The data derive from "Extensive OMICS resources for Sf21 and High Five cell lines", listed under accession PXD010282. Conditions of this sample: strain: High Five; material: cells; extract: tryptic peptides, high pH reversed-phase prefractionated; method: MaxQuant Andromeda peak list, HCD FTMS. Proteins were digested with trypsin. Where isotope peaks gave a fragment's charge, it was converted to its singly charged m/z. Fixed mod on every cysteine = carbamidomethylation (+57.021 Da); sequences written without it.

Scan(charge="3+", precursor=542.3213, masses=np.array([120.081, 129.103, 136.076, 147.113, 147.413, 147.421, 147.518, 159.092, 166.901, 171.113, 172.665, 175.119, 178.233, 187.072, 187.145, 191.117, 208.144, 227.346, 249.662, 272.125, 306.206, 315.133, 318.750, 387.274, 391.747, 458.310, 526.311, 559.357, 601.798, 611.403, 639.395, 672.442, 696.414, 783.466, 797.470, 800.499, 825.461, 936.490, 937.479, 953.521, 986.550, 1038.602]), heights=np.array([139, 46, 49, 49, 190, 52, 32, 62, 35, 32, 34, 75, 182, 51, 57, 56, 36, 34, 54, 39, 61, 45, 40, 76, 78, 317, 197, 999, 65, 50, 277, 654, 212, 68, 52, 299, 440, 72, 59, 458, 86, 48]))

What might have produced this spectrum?
LRQQLGEQLTALVR [very strong, 99%]

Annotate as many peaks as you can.
internal-LG 171.113; y1 175.119; internal-GE 187.072; b3-NH3²⁺ 191.117; internal-GEQ 315.133; y3 387.274; y7-H2O²⁺ 391.747; y4 458.310; b4 526.311; y5 559.357; a5 611.403; b5 639.395; y6 672.442; b6 696.414; y7-NH3 783.466; a7 797.470; y7 800.499; b7 825.461; b8-NH3 936.490; b8 953.521

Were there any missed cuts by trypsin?
Missed sites: 1, after R2.